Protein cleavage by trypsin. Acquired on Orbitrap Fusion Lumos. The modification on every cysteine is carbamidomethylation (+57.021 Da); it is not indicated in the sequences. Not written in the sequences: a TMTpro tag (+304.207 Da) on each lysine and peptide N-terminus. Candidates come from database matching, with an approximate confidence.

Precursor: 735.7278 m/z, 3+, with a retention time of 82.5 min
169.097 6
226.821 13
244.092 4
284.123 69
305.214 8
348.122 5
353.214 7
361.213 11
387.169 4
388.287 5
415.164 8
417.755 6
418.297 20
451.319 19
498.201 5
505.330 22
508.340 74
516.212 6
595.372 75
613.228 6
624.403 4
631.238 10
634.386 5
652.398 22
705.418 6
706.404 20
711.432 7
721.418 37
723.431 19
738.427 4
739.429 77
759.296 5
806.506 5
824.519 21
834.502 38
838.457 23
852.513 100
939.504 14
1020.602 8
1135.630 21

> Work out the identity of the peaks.
451.319 = y1 | 508.340 = y2 | 595.372 = y3 | 723.431 = y4 | 838.457 = y5 | 939.504 = y6 | 418.297 = b1 | 505.330 = b2 | 652.398 = b3 | 739.429 = b4 | 852.513 = b5 | 1020.602 = b7 | 1135.630 = b8 | 705.418 = y4-H2O | 706.404 = y4-NH3 | 353.214 = y4-H2O^2 | 634.386 = b3-H2O | 721.418 = b4-H2O | 834.502 = b5-H2O | 624.403 = a3 | 711.432 = a4 | 824.519 = a5 | 169.097 = PA internal | 244.092 = DQ internal | 284.123 = PAD internal | 348.122 = DMT internal | 415.164 = PADM internal | 516.212 = PADMT internal | 631.238 = PADMTD internal | 305.214 = tag ion

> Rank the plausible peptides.
1. LSFSLPADMTDQSGK 99%

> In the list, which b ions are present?
b1, b2, b3, b4, b5, b7 and b8.